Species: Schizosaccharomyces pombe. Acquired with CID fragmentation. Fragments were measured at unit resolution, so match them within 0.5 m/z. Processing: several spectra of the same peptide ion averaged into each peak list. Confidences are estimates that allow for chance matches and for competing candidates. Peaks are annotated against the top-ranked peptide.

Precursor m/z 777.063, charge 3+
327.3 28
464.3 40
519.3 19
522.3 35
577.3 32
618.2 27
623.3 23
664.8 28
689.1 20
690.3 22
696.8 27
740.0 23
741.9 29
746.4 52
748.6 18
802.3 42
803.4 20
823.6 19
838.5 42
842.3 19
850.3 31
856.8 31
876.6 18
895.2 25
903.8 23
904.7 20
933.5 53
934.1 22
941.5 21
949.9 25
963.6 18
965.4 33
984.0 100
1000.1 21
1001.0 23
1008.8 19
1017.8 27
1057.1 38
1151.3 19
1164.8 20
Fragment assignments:
y4+	464.3
y5+	577.3
y6+	690.3
y7+	850.3
y10+	1151.3
y15++	856.8
b4+	519.3
b5+	618.2
b6+	689.1
b7+	802.3
b8+	965.4
b16++	933.5
b17++	984.0
b7+ isotope	803.4
Assignment: FEELVALYNVSDVC[Carbamidomethyl]LITSTR
Posterior probability: 0.99
Elemental formula: C103H165N25O34S; Theoretical neutral mass: 2328.1671 Da; From protein: Alpha,alpha-trehalose-phosphate synthase [UDP-forming] (tps1, P40387)